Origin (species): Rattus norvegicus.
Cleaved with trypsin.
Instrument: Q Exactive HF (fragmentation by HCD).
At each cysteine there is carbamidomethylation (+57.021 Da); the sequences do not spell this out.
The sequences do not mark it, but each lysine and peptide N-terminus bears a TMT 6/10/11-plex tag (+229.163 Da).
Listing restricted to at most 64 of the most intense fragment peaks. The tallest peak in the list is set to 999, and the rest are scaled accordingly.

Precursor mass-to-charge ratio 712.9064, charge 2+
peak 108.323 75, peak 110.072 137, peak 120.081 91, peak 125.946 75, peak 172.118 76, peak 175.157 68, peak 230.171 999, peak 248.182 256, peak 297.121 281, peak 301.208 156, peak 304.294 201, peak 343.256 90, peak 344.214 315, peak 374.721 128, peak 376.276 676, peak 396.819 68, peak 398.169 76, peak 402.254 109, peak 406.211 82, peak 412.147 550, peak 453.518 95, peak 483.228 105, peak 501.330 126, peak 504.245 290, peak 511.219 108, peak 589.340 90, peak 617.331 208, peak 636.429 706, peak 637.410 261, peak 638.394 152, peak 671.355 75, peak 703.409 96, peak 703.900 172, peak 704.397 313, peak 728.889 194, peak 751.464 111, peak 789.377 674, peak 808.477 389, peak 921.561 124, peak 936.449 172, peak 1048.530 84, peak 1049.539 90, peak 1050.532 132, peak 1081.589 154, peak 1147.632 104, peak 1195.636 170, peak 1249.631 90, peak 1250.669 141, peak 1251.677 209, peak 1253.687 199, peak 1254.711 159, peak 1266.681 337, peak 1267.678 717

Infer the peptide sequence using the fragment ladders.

The uncharged mass of the precursor at m/z 712.9064 (2+) is 1423.798 Da.

Beginning at water plus a proton (19.018), read the y ions from the C-terminus:
y1 376.276: +357.258 = K(+229.16)
y3 636.429: +260.153 = a mass that would fit F + L/I
y4 751.464: +115.035 = D
y5 808.477: +57.013 = G
y6 921.561: +113.084 = L/I
y7 1081.589: +160.028 = C(+57.02)
Intact peptide (MH+) less the final y ion: 343.22 = N with the terminal +229.16

b ions in order from the N-terminus, measured from a proton (1.007):
b1 344.214: +343.207 = N with the terminal +229.16
b2 504.245: +160.031 = C(+57.02)
b3 617.331: +113.086 = L/I
b5 789.377: +172.046 = a mass that would fit D + G
b6 936.449: +147.072 = F
b7 1049.539: +113.090 = L/I
From the last b ion up to MH+ less water: 357.26 = K(+229.16)

The peptide comes out as NCIGDFLK, calculated mass 1423.790 Da. Caveat: nothing in these steps tells L from I.

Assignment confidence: 99%
Assignments: imm(F) at 120.081, tag ion at 230.171, b1 at 344.214, y1 at 376.276, b2 at 504.245, a3 at 589.340, b3 at 617.331, y3 at 636.429, precursor-18^2 at 703.900, precursor-17^2 at 704.397, y4 at 751.464, b5 at 789.377, y5 at 808.477, y6 at 921.561, b6 at 936.449, b7 at 1049.539, y7 at 1081.589